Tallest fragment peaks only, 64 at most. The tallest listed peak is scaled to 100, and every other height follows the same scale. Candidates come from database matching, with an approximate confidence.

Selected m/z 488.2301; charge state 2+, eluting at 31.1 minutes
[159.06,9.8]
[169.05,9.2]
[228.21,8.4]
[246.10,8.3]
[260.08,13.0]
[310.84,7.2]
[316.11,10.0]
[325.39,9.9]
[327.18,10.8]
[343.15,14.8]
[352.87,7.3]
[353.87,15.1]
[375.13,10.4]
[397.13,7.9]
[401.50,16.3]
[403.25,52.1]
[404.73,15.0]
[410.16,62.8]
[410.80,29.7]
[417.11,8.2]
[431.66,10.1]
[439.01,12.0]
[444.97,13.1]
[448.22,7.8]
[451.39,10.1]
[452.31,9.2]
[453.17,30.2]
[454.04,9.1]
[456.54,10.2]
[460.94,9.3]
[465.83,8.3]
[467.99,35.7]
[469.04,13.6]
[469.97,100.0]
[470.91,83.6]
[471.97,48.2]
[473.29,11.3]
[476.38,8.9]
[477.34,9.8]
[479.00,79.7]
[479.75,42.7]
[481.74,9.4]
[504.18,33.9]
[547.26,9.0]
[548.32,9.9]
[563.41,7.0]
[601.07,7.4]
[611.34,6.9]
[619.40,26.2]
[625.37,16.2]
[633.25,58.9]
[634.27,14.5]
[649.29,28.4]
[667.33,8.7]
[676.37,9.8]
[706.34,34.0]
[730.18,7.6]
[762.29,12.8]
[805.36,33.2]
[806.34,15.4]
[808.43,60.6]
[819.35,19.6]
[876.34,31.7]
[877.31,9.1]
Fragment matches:
246.10	y2
375.13	y3
504.18	y4
633.25	y5
819.35	y6
410.16	y6²⁺
876.34	y7
343.15	b3
601.07	b5
730.18	b6
228.21	y2-H2O
479.00	precursor-H2O²⁺
159.06	imm W
634.27	y5+i
877.31	y7+i
Top candidate: VGWEEEAR (prob. 99%)
PTMs: none | Chemical formula: C42H62N12O15 | Monoisotopic mass: 974.4458 Da | Mass error: -0.1 ppm | Backbone bonds with an ion: 6 of 7 | Neutral mass: 974.446 Da

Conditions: Protein digestion was performed with trypsin. Tandem mass spectra were obtained by CID. Expect fragment mass errors of up to 0.5 m/z.